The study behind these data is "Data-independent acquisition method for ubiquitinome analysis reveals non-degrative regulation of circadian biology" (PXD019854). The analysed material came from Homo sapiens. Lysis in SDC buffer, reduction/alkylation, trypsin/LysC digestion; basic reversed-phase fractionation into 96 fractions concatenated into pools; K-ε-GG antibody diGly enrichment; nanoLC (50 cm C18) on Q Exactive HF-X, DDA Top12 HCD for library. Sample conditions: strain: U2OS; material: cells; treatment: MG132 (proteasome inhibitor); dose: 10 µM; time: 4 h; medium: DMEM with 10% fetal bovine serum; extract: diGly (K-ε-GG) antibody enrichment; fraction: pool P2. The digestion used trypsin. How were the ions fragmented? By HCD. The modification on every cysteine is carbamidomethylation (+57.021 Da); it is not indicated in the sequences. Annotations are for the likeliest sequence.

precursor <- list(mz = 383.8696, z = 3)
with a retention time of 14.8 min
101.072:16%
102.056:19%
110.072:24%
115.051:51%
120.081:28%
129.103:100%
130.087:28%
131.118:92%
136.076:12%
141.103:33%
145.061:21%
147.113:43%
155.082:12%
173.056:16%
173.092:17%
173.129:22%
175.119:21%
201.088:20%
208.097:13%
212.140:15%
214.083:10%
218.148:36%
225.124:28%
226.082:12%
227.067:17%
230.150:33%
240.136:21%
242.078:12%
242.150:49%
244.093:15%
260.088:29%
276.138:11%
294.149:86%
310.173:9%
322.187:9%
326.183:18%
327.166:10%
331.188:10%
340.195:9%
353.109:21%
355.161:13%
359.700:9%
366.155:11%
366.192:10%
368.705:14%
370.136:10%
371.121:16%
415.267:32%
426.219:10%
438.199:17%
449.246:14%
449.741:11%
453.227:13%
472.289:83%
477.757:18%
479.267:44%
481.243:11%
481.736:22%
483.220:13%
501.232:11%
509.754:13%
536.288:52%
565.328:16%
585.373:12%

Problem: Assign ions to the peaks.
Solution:
| m/z | ion |
|---|---|
| 147.113 | y1 +K |
| 294.149 | y2 +M(ox) |
| 536.288 | y3 +K(gg) |
| 368.705 | y5++ +SI |
| 242.150 | b2 +LQ |
| 501.232 | b5 +DGS |
| 129.103 | y1-H2O |
| 130.087 | y1-NH3 |
| 230.150 | y2-CH4SO |
| 276.138 | y2-H2O |
| 472.289 | y3-CH4SO |
| 585.373 | y4-CH4SO |
| 359.700 | y5-H2O++ |
| 509.754 | y8-H2O++ |
| 225.124 | b2-NH3 |
| 483.220 | b5-H2O |
| 242.078 | internal DGS-H2O |
| 260.088 | internal DGS |
| 101.072 | Q immonium |

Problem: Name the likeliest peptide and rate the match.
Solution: LQDGSIK(gg)M(ox)K (secure)

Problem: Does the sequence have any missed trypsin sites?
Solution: Missed sites: 0.

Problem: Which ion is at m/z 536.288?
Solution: The ion y3 gives the peak at m/z 536.288; it corresponds to the last 3 residues (KMK), charge 1+.

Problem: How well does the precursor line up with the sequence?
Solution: Since the calculated m/z is 383.8693, the error works out to +0.9 ppm.